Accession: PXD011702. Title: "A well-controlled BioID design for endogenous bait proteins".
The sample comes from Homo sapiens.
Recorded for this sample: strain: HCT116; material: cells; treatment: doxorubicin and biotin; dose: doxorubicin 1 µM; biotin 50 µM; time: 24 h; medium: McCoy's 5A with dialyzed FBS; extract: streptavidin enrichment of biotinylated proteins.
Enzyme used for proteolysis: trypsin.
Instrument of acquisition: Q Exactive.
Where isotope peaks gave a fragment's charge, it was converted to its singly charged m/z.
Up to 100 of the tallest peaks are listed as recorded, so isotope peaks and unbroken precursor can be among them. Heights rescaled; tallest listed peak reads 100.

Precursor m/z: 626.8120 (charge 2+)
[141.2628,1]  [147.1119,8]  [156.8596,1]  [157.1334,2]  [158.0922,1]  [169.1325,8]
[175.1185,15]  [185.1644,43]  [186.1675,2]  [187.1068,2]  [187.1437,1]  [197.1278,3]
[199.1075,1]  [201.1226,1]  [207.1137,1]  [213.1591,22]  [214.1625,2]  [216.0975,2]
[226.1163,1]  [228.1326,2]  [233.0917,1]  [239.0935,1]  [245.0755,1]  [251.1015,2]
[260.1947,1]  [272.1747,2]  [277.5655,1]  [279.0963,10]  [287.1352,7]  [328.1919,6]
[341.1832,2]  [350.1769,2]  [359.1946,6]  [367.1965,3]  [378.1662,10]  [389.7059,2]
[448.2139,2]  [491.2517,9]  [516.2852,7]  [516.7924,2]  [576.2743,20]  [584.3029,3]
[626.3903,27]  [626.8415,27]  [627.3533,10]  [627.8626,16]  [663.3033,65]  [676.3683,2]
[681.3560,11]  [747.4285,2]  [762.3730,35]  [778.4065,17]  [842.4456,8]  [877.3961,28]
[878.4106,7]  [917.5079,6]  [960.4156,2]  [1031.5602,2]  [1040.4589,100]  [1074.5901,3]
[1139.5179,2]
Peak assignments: y1-NH3 at 158.0922; y1 at 175.1185; a2 at 185.1644; a2+i at 186.1675; internal VS at 187.1068; b2 at 213.1591; b2+i at 214.1625; internal SGA at 216.0975; internal YD-CO at 251.1015; internal YD at 279.0963; internal SGAA at 287.1352; internal VYD at 378.1662; y4 at 448.2139; b4 at 491.2517; y6 at 576.2743; y7 at 663.3033; y8 at 762.3730; y9 at 877.3961; y10 at 1040.4589; y11 at 1139.5179
Peptide candidates:
1) IVYDVSGAASDR | confident
Mods: none | Formula: C53H85N15O20 | Theoretical neutral mass: 1251.6095 Da | Share of listed intensity explained: 64% | Protein: Coatomer subunit beta (COPB1, P53618) | Position in protein: 803-814 | Protein's organism: Homo sapiens | Cleavage: one end was not made by the enzyme